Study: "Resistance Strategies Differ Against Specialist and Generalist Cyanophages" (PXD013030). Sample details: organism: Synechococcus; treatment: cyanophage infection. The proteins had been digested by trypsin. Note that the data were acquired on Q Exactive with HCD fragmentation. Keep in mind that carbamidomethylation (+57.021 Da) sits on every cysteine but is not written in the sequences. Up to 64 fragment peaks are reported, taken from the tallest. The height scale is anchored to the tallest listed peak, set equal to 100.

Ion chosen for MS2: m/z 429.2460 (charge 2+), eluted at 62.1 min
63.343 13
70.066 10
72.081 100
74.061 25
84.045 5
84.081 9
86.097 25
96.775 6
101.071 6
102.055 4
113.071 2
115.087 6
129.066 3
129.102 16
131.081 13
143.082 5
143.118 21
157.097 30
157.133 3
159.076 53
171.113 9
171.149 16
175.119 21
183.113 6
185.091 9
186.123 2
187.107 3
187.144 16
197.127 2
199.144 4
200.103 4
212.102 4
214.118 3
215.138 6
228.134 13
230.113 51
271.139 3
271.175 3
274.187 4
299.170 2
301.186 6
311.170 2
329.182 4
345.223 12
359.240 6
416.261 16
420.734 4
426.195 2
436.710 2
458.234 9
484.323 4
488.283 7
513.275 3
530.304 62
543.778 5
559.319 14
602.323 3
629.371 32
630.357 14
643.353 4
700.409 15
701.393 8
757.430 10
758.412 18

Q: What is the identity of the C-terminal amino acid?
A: Arginine [R].

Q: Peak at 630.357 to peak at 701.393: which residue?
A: Difference 71.036, in line with alanine (A) (residue mass 71.037).

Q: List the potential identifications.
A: VGAAAEAIR, probability 99%

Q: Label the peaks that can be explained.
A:
- 72.081: immonium V
- 84.045: immonium E-H2O
- 86.097: immonium L/I
- 102.055: immonium E
- 129.102: a2
- 157.097: b2
- 175.119: y1
- 200.103: int GAA
- 214.118: int AAA
- 228.134: b3
- 271.139: int GAAA
- 271.175: y2-NH3
- 299.170: b4
- 359.240: y3
- 420.734: parent-NH3++
- 488.283: y4
- 559.319: y5
- 630.357: y6
- 701.393: y7
- 758.412: y8

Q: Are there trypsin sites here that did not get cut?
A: Missed sites: 0.

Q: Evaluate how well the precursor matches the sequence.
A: The m/z should be 429.2456 in theory, so the error is +0.9 ppm.

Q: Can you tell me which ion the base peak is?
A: At m/z 72.081 the ion is immonium V, which denotes the immonium ion of valine.

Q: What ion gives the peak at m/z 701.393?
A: For m/z 701.393, the assignment is y7: the last 7 residues (AAAEAIR), charge 1+.